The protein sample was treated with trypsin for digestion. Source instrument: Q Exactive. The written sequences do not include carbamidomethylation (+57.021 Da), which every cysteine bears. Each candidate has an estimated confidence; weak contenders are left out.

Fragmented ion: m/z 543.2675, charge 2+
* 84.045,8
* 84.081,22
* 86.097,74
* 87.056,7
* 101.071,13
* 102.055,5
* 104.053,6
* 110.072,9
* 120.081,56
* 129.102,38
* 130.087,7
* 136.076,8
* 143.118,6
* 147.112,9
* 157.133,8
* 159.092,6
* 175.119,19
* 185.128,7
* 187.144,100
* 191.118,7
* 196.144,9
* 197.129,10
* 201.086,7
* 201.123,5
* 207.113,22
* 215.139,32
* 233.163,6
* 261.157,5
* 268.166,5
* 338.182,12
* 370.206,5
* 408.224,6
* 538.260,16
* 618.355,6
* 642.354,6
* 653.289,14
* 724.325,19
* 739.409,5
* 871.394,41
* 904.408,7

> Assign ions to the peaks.
* 84.045 = imm E-H2O
* 86.097 = imm L/I
* 102.055 = imm E
* 120.081 = imm F
* 136.076 = imm Y
* 175.119 = y1
* 187.144 = a2
* 197.129 = b2-H2O
* 201.086 = internal-AE
* 215.139 = b2
* 338.182 = y2
* 538.260 = y4
* 653.289 = y5
* 724.325 = y6
* 871.394 = y7

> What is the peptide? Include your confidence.
TLFADAEYR [firm]

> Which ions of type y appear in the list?
y1, y2, y4, y5, y6 and y7.

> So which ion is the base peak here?
The m/z 187.144 peak is a2, meaning the first 2 residues (TL), charge 1+, minus CO.